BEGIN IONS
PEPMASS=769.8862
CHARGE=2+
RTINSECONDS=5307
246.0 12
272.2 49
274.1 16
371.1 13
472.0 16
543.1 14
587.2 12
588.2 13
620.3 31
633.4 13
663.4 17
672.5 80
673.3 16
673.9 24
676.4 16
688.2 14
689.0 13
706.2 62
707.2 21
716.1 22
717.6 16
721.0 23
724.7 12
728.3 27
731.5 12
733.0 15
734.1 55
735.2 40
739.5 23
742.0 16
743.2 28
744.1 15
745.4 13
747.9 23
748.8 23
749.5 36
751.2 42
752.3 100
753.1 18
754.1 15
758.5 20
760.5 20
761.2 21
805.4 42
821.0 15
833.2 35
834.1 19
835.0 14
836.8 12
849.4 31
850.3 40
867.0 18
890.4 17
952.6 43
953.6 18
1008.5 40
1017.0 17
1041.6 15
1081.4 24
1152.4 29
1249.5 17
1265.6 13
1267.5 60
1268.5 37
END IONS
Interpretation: C[Carbamidomethyl]ILAEFVYDGVPR
How sure: 99%
PTMs: carbamidomethylation on C1
Calculated monoisotopic mass: 1537.7599 Da
Error: -1.3 ppm
Explained intensity: 39%
Neutral mass: 1537.758 Da
Explained peaks: 706.2 y6+, 1267.5 b11+, 734.1 b6+, 272.2 y2+, 952.6 y8+, 805.4 y7+, 1268.5 b11+ 13C, 833.2 b7+, 1152.4 y10+, 1081.4 y9+, 716.1 b6-H2O+, 707.2 y6+ 13C, 834.1 b7+ 13C, 953.6 y8+ 13C, 1249.5 b11-H2O+, 274.1 b2+, 688.2 y6-H2O+, 543.1 y5+, 1265.6 y11+, 633.4 y11++, 371.1 y3+, 246.0 a2+, 587.2 b5+

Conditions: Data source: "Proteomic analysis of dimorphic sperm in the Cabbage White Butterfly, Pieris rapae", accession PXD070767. The sample comes from Pieris rapae rapae. Recorded for this sample: health: wild-caught adult male. Protease for the digest: trypsin. Instrument and fragmentation method: Orbitrap Fusion Lumos, CID. Fragment m/z values are accurate only to about 0.5.